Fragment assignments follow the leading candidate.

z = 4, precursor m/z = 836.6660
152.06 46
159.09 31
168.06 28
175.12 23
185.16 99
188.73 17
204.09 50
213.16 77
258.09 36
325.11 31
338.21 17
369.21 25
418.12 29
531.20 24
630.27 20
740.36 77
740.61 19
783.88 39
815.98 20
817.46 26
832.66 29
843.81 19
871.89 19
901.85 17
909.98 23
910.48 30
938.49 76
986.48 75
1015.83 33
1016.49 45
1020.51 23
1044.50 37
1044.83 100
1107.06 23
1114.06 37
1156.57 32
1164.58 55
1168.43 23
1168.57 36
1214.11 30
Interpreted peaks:
ion	m/z
y1 +R	175.12
y7	817.46
y15++	909.98
y16++ +G	938.49
y19++ +STY	1114.06
y20++ +T	1164.58
y21++ +V	1214.11
y25+++	986.48
y27+++ +SS	1044.50
b2 +LV	213.16
b9	1016.49
b4-H2O	369.21
a2	185.16
internal-PC[Carbamidomethyl]	258.09
internal-PC[Carbamidomethyl]C[Carbamidomethyl]	418.12
internal-PC[Carbamidomethyl]C[Carbamidomethyl]I	531.20
internal-PC[Carbamidomethyl]C[Carbamidomethyl]IV	630.27
imm. W	159.09
y15++ iso1	910.48
y27+++ iso1	1044.83
Peptide: LVSSPC[Carbamidomethyl]C[Carbamidomethyl]IVTSTYGWTANMERIMKAQALR
Probability correct: 0.90
Chemical formula: C143H235N41O43S4; Monoisotopic mass: 3342.6345 Da; Error: +0.1 ppm; Share of listed intensity explained: 60%; Bond coverage: 9 of 28; Order not fixed by the main ion series: L1-V2, P5-I8, S11-Y13, W15-I22, M23-L28

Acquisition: The proteins were cleaved with trypsin. Fragmentation used: HCD.